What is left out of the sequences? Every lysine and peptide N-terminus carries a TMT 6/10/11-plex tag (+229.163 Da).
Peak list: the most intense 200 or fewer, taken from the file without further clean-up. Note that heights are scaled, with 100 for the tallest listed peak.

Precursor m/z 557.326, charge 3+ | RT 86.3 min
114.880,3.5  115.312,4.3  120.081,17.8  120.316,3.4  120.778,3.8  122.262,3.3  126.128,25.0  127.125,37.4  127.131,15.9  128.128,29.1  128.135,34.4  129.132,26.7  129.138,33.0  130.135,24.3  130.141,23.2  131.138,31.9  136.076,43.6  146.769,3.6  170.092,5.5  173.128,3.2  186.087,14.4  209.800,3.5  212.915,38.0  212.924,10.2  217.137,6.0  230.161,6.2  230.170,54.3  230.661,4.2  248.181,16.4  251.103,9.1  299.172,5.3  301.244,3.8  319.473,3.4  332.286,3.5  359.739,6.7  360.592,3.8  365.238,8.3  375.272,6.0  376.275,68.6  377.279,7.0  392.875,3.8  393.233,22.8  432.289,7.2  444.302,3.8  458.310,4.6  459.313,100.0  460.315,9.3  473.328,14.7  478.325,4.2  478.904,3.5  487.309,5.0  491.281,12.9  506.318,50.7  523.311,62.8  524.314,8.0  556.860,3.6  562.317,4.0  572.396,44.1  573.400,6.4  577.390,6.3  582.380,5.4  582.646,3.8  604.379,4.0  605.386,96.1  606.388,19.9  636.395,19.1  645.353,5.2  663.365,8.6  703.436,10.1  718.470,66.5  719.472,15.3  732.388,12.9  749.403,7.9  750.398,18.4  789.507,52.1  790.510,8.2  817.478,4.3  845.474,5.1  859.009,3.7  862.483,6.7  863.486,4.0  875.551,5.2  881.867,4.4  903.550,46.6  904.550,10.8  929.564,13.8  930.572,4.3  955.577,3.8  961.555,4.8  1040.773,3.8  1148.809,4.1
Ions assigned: 376.275: y1 +K; 523.311: y2 +M(ox); 636.395: y3 +L; 393.233: b1 +Y; 506.318: b2 +L; 605.386: b3 +V; 718.470: b4 +L; 789.507: b5 +A; 903.550: b6 +N; 459.313: y2-CH4SO; 572.396: y3-CH4SO; 703.436: y4-CH4SO; 817.478: y5-CH4SO; 365.238: a1; 478.325: a2; 577.390: a3; 875.551: a6; 186.087: internal AN; 299.172: internal LAN; 136.076: immonium Y; 230.170: tag ion; 126.128: tag reporter; 127.125: tag reporter; 127.131: tag reporter; 128.128: tag reporter; 128.135: tag reporter; 129.132: tag reporter; 129.138: tag reporter; 130.135: tag reporter; 130.141: tag reporter; 131.138: tag reporter; 377.279: y1 M+1; 460.315: y2-CH4SO M+1; 524.314: y2 M+1; 573.400: y3-CH4SO M+1; 606.388: b3 M+1; 719.472: b4 M+1; 790.510: b5 M+1; 904.550: b6 M+1
Call: YLVLANMLM(ox)K
Est. probability: 99%
Molecular formula: C71[13C]8H134N14[15N]2O18S2
Bonds covered: 9 of 9
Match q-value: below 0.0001
Neutral mass: 1668.956 Da
Stretches of unproven order: none

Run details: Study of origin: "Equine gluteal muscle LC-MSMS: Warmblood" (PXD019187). Species sampled: Equus caballus. The sample: strain: Warmblood; material: gluteus medius muscle; mixed groups: myofibrillar myopathy and control horses in one TMT10 set; extract: RIPA buffer protein extract, tryptic peptides. The sample was digested using trypsin. What were the spectra measured on? Q Exactive HF.